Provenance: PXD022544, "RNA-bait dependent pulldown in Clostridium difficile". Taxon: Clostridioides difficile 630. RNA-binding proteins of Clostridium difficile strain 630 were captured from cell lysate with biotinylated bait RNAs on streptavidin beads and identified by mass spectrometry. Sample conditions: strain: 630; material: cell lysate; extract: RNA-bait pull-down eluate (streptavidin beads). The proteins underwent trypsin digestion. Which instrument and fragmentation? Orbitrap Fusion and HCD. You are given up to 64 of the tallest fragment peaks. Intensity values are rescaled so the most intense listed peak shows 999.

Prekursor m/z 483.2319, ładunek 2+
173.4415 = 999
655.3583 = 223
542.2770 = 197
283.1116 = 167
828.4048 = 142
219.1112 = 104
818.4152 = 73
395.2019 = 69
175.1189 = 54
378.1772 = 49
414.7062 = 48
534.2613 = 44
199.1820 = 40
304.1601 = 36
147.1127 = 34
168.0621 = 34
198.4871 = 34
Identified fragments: y1 +R = 175.1189; y3 +YG = 395.2019; y4 +F = 542.2770; y5 +L = 655.3583; y6 +Y = 818.4152; y3-NH3 = 378.1772; a2 = 283.1116
Likeliest peptide: M[Oxidation]YLFYGR [0.99]
Modifications: oxidation on M1 | Monoisotopic mass: 964.4477 Da | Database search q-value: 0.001 | Source protein: DNA polymerase III subunit delta (CD630_24740, Q182G0) | Location: 1-7 | Neutral mass: 964.449 Da | Residues whose order the peaks leave open: Y5-G6